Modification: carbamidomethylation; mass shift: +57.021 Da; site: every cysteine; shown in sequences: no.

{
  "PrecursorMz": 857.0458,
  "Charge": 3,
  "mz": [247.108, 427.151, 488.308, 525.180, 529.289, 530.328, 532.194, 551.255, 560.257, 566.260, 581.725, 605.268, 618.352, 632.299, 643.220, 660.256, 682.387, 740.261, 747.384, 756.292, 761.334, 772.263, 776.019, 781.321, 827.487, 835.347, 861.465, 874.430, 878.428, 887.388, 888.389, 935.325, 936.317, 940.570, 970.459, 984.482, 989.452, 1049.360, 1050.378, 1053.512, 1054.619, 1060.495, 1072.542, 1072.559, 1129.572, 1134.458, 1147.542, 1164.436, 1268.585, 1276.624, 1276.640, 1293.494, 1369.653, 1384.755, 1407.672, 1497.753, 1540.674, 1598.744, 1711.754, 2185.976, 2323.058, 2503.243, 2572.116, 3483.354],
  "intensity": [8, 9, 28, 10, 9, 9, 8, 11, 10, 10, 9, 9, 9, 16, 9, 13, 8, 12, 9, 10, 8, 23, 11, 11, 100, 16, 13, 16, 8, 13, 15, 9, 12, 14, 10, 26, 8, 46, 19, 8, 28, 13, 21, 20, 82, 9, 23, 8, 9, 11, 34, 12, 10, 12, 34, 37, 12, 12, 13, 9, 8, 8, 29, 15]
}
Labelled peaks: y5 (530.328) | y7 +CG (747.384) | y10 +PDI (1072.542) | y11 +G (1129.572) | y12 +F (1276.640) | y13 +M (1407.672) | y20 (2185.976) | y21 +H (2323.058) | b6 (643.220) | b7 +E (772.263) | b8 +Y (935.325) | b9 +N (1049.360) | b9++ (525.180) | b10++ +I (581.725) | b11 +M (1293.494)
Putative peptide: DMHGDSEYNIMFGPDICGPGTKK [almost certain]
PTMs: only the fixed ones
Theoretical neutral mass: 2568.1083 Da
Precursor error: +2.8 ppm
Matched intensity: 30%
Cleavages seen: 12 of 22
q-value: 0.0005
Source protein: Calreticulin (Calr, P14211)
Position in protein: 121-143
Organism: Mus musculus
Measured neutral mass: 2568.116 Da
Residues whose order the peaks leave open: D1-M2, G4-S6, P14-I16, C17-G18, P19-K23

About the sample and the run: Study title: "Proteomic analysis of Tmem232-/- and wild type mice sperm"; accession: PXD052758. Organism: Mus musculus. Enzyme used for proteolysis: trypsin. Spectra from timsTOF Pro. Charge deconvolution was applied to those fragments whose charge was readable.